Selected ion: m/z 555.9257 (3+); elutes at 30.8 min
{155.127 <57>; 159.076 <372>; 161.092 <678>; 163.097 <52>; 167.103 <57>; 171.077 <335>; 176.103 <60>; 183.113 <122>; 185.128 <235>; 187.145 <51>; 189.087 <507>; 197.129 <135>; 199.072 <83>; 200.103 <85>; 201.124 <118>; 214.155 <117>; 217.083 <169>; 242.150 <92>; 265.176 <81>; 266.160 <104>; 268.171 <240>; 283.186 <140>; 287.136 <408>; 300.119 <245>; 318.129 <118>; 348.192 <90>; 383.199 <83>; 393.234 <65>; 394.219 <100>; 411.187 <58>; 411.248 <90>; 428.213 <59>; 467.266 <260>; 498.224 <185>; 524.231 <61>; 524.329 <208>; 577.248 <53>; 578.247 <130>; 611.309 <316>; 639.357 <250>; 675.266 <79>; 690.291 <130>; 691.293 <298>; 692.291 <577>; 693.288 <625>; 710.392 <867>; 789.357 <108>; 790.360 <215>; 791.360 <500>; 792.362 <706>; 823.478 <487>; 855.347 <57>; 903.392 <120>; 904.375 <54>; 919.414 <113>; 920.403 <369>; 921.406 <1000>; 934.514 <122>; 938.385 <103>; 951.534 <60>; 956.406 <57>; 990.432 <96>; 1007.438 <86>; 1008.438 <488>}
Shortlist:
  TLHSDDEGTVLDDSR(+6) [highly likely, 85%]
  other [less likely, 15%]
PTMs: a heavy SILAC label on R15; Elemental formula: C60[13C]6H106N20O30; Mass error: -1.9 ppm; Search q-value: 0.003; Source protein: AH receptor-interacting protein (AIP, O00170); Position in protein: 40-54; Taxon: Homo sapiens; Observed mass: 1664.755 Da; Order not shown by the fragments: T1-G8, S14-R15
Identified fragments:
{155.127 <57> <n/a>; 159.076 <372> <n/a>; 161.092 <678> <n/a>; 163.097 <52> <n/a>; 167.103 <57> <n/a>; 171.077 <335> <n/a>; 176.103 <60> <n/a>; 183.113 <122> <n/a>; 185.128 <235> <n/a>; 187.145 <51> <a2>; 189.087 <507> <n/a>; 197.129 <135> <b2-H2O>; 199.072 <83> <n/a>; 200.103 <85> <n/a>; 201.124 <118> <n/a>; 214.155 <117> <n/a>; 217.083 <169> <n/a>; 242.150 <92> <n/a>; 265.176 <81> <n/a>; 266.160 <104> <n/a>; 268.171 <240> <y2>; 283.186 <140> <n/a>; 287.136 <408> <n/a>; 300.119 <245> <n/a>; 318.129 <118> <n/a>; 348.192 <90> <n/a>; 383.199 <83> <y3>; 393.234 <65> <n/a>; 394.219 <100> <n/a>; 411.187 <58> <n/a>; 411.248 <90> <n/a>; 428.213 <59> <n/a>; 467.266 <260> <n/a>; 498.224 <185> <y4>; 524.231 <61> <n/a>; 524.329 <208> <n/a>; 577.248 <53> <n/a>; 578.247 <130> <n/a>; 611.309 <316> <y5>; 639.357 <250> <n/a>; 675.266 <79> <n/a>; 690.291 <130> <n/a>; 691.293 <298> <n/a>; 692.291 <577> <n/a>; 693.288 <625> <n/a>; 710.392 <867> <n/a>; 789.357 <108> <n/a>; 790.360 <215> <n/a>; 791.360 <500> <n/a>; 792.362 <706> <n/a>; 823.478 <487> <n/a>; 855.347 <57> <b8>; 903.392 <120> <n/a>; 904.375 <54> <n/a>; 919.414 <113> <n/a>; 920.403 <369> <n/a>; 921.406 <1000> <n/a>; 934.514 <122> <n/a>; 938.385 <103> <b9-H2O>; 951.534 <60> <n/a>; 956.406 <57> <b9>; 990.432 <96> <n/a>; 1007.438 <86> <n/a>; 1008.438 <488> <n/a>}

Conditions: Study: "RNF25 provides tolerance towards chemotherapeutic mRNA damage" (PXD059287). The sample derives from Homo sapiens. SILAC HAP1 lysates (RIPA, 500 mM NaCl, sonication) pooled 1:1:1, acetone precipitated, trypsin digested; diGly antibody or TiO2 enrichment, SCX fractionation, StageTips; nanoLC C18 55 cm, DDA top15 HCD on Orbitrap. Conditions of this sample: strain: HAP1; material: cells; dose: 5 µM; time: 4 hours; extract: diGly (ubiquitin remnant) peptide enrichment. Proteins were subjected to digestion with trypsin. Instrument: Q Exactive Plus; fragmentation: HCD.